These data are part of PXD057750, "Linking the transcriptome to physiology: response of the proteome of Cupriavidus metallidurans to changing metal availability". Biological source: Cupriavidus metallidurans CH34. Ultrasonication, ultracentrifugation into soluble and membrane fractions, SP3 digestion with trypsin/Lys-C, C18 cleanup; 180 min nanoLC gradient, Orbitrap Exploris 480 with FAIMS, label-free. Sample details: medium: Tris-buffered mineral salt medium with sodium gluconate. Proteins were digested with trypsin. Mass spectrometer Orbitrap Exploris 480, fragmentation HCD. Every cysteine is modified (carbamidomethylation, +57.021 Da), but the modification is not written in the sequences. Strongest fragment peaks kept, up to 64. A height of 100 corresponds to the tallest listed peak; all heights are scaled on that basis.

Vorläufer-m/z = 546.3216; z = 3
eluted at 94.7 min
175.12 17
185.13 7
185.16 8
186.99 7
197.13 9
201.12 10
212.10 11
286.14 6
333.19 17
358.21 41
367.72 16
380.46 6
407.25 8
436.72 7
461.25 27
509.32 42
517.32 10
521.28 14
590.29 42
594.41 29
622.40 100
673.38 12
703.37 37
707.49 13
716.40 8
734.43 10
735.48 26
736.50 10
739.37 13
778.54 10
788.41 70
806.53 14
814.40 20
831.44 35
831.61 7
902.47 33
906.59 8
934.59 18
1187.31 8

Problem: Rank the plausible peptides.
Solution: RIAPALLAQLEQSAR
Match confidence: very high

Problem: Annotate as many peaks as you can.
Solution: {"y1": 175.12, "internal IA": 185.13, "y3": 333.19, "y4": 461.25, "b5": 509.32, "y5": 590.29, "a6": 594.41, "b6": 622.40, "y6": 703.37, "a7": 707.49, "b7": 735.48, "b8": 806.53, "y7-NH3": 814.40, "y7": 831.44, "y8": 902.47, "a9": 906.59, "b9": 934.59}

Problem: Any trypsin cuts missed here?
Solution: 1; cleavage was missed after R1.

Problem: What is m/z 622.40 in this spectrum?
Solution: Peak at m/z 622.40, assigned b6: the first 6 residues (RIAPAL), charge 1+.